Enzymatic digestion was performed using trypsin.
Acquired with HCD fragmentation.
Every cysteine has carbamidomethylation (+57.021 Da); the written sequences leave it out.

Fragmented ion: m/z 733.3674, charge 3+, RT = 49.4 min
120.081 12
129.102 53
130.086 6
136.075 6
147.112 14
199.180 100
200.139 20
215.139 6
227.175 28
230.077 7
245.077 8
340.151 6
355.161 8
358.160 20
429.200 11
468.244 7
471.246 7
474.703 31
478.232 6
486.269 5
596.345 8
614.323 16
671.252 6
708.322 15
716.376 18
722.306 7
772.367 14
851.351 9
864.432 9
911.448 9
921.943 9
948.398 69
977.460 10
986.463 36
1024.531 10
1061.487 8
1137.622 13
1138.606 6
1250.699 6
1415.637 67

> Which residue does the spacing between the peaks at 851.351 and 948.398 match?
Gap of 97.047 observed, consistent with residue mass 97.053 for proline (P).

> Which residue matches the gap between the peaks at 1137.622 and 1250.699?
The gap comes to 113.077. The residue that fits is leucine or isoleucine (L/I), residue mass 113.084.

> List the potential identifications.
LIEDLAKPGAELPEEDEAMK (firm, 99%)

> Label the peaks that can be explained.
y1 at 147.112; y4 at 478.232; y6 at 722.306; y7 at 851.351; y8 at 948.398; y8(2+) at 474.703; y9 at 1061.487; y13 at 1415.637; y13(2+) at 708.322; y14(2+) at 772.367; y16(2+) at 864.432; y17(2+) at 921.943; y18(2+) at 986.463; b2 at 227.175; b4 at 471.246; b11 at 1137.622; b12 at 1250.699; y1-H2O at 129.102; y1-NH3 at 130.086; y18-H2O(2+) at 977.460; a2 at 199.180; int(AK) at 200.139; int(ED) at 245.077; int(IED-H2O) at 340.151; int(PGAE) at 355.161; int(IED) at 358.160; int(EDLA) at 429.200; int(PGAEL) at 468.244; int(PEEDEA) at 671.252